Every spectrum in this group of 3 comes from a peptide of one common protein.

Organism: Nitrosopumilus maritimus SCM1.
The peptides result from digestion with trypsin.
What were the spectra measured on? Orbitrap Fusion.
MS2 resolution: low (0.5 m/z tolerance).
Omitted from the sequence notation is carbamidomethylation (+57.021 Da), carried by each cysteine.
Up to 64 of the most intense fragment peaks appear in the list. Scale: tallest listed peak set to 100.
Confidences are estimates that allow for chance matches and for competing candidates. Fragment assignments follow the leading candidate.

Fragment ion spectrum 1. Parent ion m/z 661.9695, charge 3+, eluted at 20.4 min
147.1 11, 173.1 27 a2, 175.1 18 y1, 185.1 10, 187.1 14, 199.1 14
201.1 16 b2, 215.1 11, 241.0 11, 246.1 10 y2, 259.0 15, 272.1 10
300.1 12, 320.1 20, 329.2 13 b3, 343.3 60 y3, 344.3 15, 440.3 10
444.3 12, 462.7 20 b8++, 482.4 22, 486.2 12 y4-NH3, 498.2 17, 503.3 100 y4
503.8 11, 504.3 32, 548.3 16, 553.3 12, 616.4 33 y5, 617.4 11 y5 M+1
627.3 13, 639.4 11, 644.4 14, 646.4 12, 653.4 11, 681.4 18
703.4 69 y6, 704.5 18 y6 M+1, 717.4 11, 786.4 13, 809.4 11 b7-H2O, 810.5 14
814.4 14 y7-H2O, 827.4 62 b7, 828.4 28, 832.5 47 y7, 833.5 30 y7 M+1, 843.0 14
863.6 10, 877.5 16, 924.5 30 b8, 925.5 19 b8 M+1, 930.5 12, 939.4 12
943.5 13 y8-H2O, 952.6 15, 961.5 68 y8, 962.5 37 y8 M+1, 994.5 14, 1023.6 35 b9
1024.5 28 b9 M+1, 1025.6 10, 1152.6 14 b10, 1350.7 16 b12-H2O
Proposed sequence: SIQMHDDPVEESICPAR (very strong, 99%)

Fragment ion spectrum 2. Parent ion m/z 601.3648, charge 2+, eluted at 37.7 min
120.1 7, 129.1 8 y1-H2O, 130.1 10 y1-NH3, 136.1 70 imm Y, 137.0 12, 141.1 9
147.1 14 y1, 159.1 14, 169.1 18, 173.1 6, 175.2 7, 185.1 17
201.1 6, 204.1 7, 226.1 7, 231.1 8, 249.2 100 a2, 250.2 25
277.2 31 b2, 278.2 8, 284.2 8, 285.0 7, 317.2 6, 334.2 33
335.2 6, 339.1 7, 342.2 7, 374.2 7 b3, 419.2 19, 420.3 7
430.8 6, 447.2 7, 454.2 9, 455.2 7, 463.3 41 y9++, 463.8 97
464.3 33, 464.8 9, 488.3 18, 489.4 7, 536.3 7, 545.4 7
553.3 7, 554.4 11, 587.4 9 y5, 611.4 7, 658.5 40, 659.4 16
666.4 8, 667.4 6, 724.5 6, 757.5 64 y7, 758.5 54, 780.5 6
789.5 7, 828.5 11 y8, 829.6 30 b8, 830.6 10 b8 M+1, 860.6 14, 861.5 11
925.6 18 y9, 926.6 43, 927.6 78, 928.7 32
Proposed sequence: LYPAGIDVLIK (very strong, 99%)

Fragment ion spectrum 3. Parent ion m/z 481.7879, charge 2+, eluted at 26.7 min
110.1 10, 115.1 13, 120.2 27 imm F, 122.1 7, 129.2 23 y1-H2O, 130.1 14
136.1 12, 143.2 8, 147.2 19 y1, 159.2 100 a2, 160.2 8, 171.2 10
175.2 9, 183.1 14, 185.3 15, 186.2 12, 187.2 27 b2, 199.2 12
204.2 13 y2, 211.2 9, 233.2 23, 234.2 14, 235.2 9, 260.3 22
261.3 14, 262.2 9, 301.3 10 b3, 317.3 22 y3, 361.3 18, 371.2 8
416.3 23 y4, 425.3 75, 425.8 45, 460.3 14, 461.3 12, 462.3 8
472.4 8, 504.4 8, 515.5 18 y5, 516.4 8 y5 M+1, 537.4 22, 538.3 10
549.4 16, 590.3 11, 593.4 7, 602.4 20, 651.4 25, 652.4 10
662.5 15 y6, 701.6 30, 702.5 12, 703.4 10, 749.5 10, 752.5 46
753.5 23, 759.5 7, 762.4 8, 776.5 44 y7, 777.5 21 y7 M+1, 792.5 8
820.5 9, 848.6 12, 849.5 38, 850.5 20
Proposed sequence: SVNFVVLGK (very strong, 99%)

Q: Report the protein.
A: Elongation factor Tu domain 2 protein (Nmar_0961, A9A2E6).

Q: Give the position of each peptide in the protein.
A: SVNFVVLGK (4-12), LYPAGIDVLIK (174-184), SIQMHDDPVEESICPAR (185-201).

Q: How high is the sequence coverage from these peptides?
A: The coverage comes to 37 of 306 residues, or 12%.